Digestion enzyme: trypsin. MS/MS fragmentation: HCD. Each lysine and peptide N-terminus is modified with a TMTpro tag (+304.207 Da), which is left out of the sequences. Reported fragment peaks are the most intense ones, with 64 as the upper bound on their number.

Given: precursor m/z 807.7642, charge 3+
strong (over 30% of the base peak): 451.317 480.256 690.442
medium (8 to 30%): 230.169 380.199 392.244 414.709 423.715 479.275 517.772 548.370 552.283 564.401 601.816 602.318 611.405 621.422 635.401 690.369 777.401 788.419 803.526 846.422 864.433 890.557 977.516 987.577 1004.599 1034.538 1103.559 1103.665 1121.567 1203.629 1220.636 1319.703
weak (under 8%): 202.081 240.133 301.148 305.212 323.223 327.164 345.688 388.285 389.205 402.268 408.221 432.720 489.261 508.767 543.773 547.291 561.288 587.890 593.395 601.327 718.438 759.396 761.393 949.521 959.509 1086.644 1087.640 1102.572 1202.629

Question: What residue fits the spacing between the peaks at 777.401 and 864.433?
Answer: Spacing 87.032 -> serine (S), residue mass 87.032.

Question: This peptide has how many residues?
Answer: Residues: 18.

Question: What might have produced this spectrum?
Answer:
* SSPNSSLGSVVNSLS(+79.97)GLK	very high, 99%

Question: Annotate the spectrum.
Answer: y1 at 451.317 | y2 at 564.401 | y3 at 621.422 | y4 at 788.419 | y7 at 1102.572 | y8 2+ at 601.327 | b1 at 392.244 | b2 at 479.275 | b4 at 690.369 | b5 at 777.401 | b6 at 864.433 | b7 at 977.516 | b8 at 1034.538 | b9 at 1121.567 | b10 at 1220.636 | b11 at 1319.703 | y4-H3PO4 at 690.442 | y5-H3PO4 at 803.526 | y5-H3PO4 2+ at 402.268 | y6-H3PO4 at 890.557 | y7-H3PO4 at 1004.599 | y8-H3PO4 at 1103.665 | b5-H2O at 759.396 | b6-H2O at 846.422 | b7-H2O at 959.509 | b9-H2O at 1103.559 | b10-H2O at 1202.629 | a7 at 949.521 | internal NS at 202.081 | internal VNS at 301.148 | whole tag at 305.212 | b10-H2O isotope at 1203.629

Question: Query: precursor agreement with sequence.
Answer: The error is -4.2 ppm relative to the theoretical m/z of 807.7676.